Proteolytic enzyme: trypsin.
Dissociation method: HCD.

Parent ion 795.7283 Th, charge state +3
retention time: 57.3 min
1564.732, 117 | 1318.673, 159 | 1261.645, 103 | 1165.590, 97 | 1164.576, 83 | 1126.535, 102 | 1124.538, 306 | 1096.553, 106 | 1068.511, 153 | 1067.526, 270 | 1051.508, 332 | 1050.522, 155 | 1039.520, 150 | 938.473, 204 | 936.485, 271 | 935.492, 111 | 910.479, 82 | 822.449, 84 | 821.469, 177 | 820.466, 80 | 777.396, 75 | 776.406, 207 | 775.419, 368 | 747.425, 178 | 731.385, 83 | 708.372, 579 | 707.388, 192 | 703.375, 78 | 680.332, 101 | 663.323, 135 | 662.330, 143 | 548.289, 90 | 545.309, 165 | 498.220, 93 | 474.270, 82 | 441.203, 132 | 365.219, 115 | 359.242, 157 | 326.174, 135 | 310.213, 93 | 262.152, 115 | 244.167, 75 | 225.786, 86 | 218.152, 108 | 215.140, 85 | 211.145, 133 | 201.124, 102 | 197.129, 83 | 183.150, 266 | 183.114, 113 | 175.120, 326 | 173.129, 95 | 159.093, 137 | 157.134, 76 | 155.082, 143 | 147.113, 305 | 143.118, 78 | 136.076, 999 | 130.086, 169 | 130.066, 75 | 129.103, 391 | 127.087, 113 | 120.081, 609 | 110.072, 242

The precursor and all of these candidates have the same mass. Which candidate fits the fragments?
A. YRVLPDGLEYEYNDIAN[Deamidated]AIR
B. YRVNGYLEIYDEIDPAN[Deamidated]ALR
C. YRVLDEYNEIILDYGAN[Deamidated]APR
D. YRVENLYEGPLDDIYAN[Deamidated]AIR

YRVENLYEGPLDDIYAN[Deamidated]AIR (D). Ion types: b and y; matched: 5 for A, 4 for B, 2 for C and 17 for D.

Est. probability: 99%
Explained peaks: internal-GP-CO = 127.087, immonium Y = 136.076, internal-GP = 155.082, y1 = 175.120, internal-PL-CO = 183.150, internal-PL = 211.145, internal-PLD = 326.174, y3 = 359.242, internal-PLDD = 441.203, y4 = 474.270, y5 = 545.309, b4 = 548.289, b5 = 662.330, y6 = 708.372, b6 = 775.419, y7 = 821.469, a7 = 910.479, y8 = 936.485, b7 = 938.473, a8 = 1039.520, y9 = 1051.508, b8 = 1067.526, a9 = 1096.553, b9 = 1124.538, y10 = 1164.576, y11 = 1261.645, y12 = 1318.673, b13 = 1564.732